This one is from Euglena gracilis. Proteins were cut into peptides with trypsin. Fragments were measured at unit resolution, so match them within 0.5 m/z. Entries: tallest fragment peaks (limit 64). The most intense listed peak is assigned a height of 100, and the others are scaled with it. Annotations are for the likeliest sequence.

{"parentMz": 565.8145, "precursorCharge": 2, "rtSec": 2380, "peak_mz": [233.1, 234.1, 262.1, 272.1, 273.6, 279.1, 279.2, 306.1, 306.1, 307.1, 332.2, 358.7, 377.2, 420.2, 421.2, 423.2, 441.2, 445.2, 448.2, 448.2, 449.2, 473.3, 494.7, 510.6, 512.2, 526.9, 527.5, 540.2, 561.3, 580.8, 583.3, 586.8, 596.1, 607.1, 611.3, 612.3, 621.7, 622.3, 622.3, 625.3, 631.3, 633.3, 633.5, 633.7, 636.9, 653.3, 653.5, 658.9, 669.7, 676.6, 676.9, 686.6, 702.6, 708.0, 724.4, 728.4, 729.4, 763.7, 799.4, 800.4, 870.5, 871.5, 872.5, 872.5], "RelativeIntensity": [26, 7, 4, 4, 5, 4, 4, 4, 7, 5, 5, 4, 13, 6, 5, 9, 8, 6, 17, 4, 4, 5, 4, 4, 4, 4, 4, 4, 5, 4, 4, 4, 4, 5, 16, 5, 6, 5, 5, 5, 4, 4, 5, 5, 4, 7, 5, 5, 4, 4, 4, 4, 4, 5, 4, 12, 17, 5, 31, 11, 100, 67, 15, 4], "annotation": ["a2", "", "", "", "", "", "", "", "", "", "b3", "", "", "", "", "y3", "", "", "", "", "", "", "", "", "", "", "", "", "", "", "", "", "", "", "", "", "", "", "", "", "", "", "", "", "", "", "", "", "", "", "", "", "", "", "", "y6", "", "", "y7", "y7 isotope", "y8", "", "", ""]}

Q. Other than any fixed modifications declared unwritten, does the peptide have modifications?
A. No modification to report.

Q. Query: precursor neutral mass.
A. 1129.614 Da; that is (m/z − 1.00728) times 2.

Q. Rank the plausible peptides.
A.
1) FIAAYAAYLK, almost certain

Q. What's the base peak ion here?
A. The identity of the m/z 870.5 peak is y8: the last 8 residues (AAYAAYLK), charge 1+.

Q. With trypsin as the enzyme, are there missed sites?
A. No missed sites.

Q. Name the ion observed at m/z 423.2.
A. The peak at m/z 423.2 belongs to y3, i.e. the last 3 residues (YLK), charge 1+.